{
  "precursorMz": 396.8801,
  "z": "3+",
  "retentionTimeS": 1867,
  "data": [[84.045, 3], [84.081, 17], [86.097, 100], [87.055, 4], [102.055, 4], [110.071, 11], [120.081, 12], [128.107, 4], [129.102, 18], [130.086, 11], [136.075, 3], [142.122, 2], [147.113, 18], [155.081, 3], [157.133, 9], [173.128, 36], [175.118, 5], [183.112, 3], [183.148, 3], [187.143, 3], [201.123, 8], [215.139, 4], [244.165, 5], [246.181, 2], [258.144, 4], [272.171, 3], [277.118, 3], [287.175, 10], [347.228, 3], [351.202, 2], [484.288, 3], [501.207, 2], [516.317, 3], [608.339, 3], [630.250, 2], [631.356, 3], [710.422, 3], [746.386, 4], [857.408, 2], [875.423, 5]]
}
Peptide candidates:
  LSLEDFHTVK	firm
PTMs: none
Theoretical neutral mass: 1187.6186 Da
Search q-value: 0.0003
From protein: Serine/threonine-protein kinase CBK1 (CBK1, P53894)
Position in protein: 347-356
Neutral mass: 1187.618 Da
Stretches of unproven order: L1-S2
Interpreted peaks: 84.045 is immonium E-18 | 84.081 is immonium K-17 | 86.097 is immonium L/I | 102.055 is immonium E | 110.071 is immonium H | 120.081 is immonium F | 129.102 is y1-18 | 130.086 is y1-17 | 147.113 is y1 | 173.128 is a2 | 183.112 is b2-18 | 201.123 is b2 | 246.181 is y2 | 347.228 is y3 | 484.288 is y4 | 501.207 is internal DFHT | 631.356 is y5 | 746.386 is y6 | 857.408 is y7-18 | 875.423 is y7

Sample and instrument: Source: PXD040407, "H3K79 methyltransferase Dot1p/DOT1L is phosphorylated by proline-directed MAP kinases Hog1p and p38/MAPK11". The sample is from Saccharomyces cerevisiae. Experimental condition: material: purified Dot1p protein (gel band). Proteins were subjected to digestion with trypsin. Instrument: Q Exactive HF.